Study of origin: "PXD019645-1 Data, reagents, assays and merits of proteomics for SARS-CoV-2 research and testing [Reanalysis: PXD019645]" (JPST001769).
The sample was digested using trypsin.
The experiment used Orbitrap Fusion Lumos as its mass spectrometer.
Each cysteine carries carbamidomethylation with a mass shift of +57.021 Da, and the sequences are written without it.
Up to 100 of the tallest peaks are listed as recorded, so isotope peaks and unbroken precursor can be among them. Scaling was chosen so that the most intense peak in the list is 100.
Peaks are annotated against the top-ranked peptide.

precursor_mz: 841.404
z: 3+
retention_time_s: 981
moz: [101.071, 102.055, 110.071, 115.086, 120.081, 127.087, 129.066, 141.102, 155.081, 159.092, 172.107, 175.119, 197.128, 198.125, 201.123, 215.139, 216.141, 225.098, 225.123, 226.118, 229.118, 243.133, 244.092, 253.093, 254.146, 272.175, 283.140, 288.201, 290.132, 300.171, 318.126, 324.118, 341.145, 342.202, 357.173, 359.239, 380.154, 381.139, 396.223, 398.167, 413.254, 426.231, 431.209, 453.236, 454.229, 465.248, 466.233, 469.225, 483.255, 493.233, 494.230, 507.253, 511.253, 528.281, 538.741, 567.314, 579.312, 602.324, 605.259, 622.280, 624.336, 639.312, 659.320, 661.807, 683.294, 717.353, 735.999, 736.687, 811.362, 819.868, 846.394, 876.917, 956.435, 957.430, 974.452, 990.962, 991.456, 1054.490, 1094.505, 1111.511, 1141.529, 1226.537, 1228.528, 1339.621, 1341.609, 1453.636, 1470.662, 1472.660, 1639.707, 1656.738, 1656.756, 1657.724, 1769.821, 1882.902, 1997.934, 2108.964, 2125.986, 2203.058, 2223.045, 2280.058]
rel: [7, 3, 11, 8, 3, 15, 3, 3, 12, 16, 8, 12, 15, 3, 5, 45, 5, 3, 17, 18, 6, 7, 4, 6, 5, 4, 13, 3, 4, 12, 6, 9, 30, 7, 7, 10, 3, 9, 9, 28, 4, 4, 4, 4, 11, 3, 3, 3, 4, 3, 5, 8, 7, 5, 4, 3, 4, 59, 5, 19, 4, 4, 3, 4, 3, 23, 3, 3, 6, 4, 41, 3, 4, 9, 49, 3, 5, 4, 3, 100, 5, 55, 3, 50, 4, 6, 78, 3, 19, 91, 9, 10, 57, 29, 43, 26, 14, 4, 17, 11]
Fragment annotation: {"175.119": "y1", "288.201": "y2", "359.239": "y3", "602.324": "y6", "717.353": "y7", "846.394": "y8", "974.452": "y9", "1111.511": "y10", "1226.537": "y11", "1339.621": "y12", "1470.662": "y13", "1656.738": "y14", "1769.821": "y15", "1882.902": "y16", "1997.934": "y17", "2125.986": "y18", "2223.045": "y19", "2280.058": "y20", "243.133": "b2", "528.281": "y5-NH3", "956.435": "y9-H2O", "957.430": "y9-NH3", "605.259": "y11-NH3²⁺", "661.807": "y12-NH3²⁺", "1453.636": "y13-NH3", "1639.707": "y14-NH3", "819.868": "y14-H2O²⁺", "990.962": "y17-NH3²⁺", "2108.964": "y18-NH3", "1054.490": "y18-H2O²⁺", "225.123": "b2-H2O", "507.253": "b5-H2O", "622.280": "b6-H2O", "102.055": "a1", "215.139": "a2", "127.087": "int GP-CO", "155.081": "int GP", "198.125": "int PQ-CO", "201.123": "int DL-CO", "225.098": "int DH-CO", "226.118": "int PQ", "229.118": "int DL", "244.092": "int QD", "253.093": "int DH", "272.175": "int LW-CO", "283.140": "int GPQ", "290.132": "int WM-CO", "300.171": "int LW", "318.126": "int WM", "341.145": "int PQD", "342.202": "int DLL", "396.223": "int LGPQ", "398.167": "int GPQD", "413.254": "int LLW", "431.209": "int LWM", "454.229": "int PQDL", "567.314": "int PQDLL", "101.071": "imm Q", "110.071": "imm H", "159.092": "imm W", "216.141": "a2 isotope", "991.456": "y17-NH3²⁺ isotope"}
Best hit: ELGPQDLLWMLDHQEDGGEALR (confidence 0.99)
Modified residues: none
Chemical formula: C109H168N30O37S
Theoretical neutral mass: 2521.1907 Da
Backbone bonds with an ion: 18 of 21
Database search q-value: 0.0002